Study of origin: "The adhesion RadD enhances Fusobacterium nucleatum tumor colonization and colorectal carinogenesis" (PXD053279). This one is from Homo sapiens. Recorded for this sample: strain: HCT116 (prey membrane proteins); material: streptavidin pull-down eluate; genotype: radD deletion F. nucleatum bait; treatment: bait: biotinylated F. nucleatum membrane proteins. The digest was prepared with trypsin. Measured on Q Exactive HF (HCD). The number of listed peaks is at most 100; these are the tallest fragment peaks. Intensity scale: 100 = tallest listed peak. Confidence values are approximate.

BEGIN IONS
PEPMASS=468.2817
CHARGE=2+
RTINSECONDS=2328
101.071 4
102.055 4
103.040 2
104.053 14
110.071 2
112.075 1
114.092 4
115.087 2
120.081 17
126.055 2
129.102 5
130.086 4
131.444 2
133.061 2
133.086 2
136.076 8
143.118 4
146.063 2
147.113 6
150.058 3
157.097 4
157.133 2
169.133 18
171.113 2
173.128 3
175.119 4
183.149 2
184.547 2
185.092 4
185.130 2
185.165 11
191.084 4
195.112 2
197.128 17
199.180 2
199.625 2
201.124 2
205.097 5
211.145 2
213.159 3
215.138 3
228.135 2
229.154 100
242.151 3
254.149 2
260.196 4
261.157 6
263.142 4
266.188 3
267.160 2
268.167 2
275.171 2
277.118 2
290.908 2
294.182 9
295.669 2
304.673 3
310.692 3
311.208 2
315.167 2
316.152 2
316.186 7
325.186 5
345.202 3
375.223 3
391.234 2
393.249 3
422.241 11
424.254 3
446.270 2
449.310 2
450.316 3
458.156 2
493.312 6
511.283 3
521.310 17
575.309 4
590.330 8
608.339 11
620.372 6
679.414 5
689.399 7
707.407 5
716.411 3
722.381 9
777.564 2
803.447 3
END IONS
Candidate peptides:
  VPPVQVSPL (0.98)
Chemical formula: C44H74N10O12; Calculated monoisotopic mass: 934.5488 Da; Precursor error: +0.1 ppm; Matched intensity: 55%; Cleavages seen: 6 of 8; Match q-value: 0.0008; Source protein: ATP synthase F(0) complex subunit e, mitochondrial (ATP5ME, P56385); Species: Homo sapiens; Measured neutral mass: 934.549 Da; Residues whose order the peaks leave open: V1-P2, P8-L9
Fragment assignments:
229.154 y2 +PL
316.186 y3 +S
197.128 b2 +VP
294.182 b3 +P
393.249 b4 +V
521.310 b5 +Q
620.372 b6 +V
707.407 b7 +S
114.092 y1-H2O
211.145 y2-H2O
689.399 b7-H2O
169.133 a2
266.188 a3
493.312 a5
679.414 a7
157.097 internal-SP-CO
185.092 internal-SP
195.112 internal-PP
228.135 internal-VQ
315.167 internal-QVS
325.186 internal-PVQ
422.241 internal-PPVQ
424.254 internal-PVQV
511.283 internal-PVQVS
608.339 internal-PPVQVS
101.071 imm. Q